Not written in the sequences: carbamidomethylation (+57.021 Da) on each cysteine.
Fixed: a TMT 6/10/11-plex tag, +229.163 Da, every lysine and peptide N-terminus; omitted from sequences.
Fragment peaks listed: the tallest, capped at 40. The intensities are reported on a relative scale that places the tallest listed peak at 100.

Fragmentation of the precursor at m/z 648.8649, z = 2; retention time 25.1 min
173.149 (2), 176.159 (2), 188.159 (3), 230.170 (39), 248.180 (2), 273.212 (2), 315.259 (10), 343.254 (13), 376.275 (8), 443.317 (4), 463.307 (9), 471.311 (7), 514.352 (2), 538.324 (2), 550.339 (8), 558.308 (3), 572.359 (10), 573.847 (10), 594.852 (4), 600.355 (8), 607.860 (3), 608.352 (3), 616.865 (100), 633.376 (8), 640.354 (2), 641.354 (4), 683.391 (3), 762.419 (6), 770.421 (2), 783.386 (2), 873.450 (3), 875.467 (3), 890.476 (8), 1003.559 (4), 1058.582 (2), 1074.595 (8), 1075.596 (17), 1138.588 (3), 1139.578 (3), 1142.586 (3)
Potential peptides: {"LQEM[+15.9949]SSK": "99%"}
Theoretical neutral mass: 1295.7161 Da
Precursor error: -0.6 ppm
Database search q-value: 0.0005
Neutral mass: 1295.715 Da
Order not shown by the fragments: none
Peak annotations:
| m/z | ion |
|---|---|
| 616.87 | p-CH4SO 2+ |
| 230.17 | intact tag |
| 343.25 | b1 |
| 315.26 | a1 |
| 572.36 | a3 |
| 463.31 | y2 |
| 600.36 | b3 |
| 890.48 | y6-CH4SO |
| 550.34 | y3 |
| 633.38 | y4-CH4SO |
| 376.28 | y1 |
| 471.31 | b2 |
| 762.42 | y5-CH4SO |
| 443.32 | a2 |
| 683.39 | b4-CH4SO |
| 770.42 | b5-CH4SO |
| 640.35 | p-NH3 2+ |

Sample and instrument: Organisms in this study: Homo sapiens and Mus musculus. The proteins underwent trypsin digestion. The peptide ions were fragmented by HCD.